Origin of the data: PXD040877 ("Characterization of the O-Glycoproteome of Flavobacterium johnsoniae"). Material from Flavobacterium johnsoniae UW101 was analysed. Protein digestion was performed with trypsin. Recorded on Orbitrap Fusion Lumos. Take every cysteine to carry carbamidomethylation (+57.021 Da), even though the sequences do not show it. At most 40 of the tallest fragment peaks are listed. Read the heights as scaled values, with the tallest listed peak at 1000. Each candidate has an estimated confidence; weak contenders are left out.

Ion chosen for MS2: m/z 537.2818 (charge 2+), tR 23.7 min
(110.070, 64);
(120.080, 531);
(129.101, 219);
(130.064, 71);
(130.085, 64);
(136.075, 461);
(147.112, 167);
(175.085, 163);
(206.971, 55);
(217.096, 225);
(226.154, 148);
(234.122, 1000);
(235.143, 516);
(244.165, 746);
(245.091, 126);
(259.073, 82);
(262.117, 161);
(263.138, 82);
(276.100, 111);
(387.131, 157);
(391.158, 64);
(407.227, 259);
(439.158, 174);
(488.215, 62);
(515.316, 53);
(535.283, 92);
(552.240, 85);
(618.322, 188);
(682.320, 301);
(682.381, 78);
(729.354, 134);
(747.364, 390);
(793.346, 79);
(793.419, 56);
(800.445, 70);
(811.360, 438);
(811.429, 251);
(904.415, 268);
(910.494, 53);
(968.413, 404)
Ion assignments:
a2	235.143
imm Y	136.075
y7	811.429
y1-H2O	129.101
y1	147.112
b2	263.138
y6	682.381
imm H	110.070
y1-NH3	130.085
y7-H2O	793.419
y8	910.494
Sequence: YVEDGHILK
Conf.: almost certain
Formula: C49H76N12O15
Theoretical neutral mass: 1072.5553 Da
Error: -5.8 ppm
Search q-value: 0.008
Protein match: Methyltransferase type 11 (Fjoh_2494, A5FGZ9)
Probable second peptide in the scan: NFEM(+15.99)QYPK [z=2] - y2 244.165, b2 262.117, b3 391.158, y3 407.227, y4 535.283, y5 682.320, y6 811.360